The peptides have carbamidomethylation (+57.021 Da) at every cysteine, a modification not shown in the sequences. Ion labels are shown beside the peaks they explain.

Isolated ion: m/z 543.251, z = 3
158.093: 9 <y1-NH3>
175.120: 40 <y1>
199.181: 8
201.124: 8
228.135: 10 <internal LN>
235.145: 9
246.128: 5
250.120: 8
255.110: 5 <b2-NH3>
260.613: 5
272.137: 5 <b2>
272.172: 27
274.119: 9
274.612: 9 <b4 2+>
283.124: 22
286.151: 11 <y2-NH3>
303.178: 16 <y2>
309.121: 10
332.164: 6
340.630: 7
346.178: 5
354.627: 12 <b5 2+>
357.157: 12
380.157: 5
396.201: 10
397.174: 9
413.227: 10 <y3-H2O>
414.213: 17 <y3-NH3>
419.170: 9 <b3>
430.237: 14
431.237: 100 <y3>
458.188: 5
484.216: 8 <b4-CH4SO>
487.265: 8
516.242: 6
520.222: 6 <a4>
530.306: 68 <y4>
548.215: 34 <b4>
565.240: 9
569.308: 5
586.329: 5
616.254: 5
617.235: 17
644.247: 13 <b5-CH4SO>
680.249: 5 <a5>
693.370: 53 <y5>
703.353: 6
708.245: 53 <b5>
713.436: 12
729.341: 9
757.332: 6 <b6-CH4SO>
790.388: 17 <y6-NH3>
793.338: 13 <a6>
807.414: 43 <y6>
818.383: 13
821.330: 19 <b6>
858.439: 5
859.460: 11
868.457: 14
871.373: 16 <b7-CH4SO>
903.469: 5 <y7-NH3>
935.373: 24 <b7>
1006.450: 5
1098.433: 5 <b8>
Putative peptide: DRM[Oxidation]ECLNYVQQR (0.99)
Explained intensity: 67%; Bonds covered: 10 of 11; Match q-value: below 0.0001; Source protein: Transferrin (692564, O97158); Location: 56-67; Protein's organism: Bombyx mori; Precursor neutral mass: 1626.731 Da

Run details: Species sampled: Bombyx mori. Sample conditions: material: whole animal; time: pupa, day 3 post-pupation; stage: pupa. Cleavage enzyme: trypsin. Fragmentation: HCD; instrument: Orbitrap Exploris 480.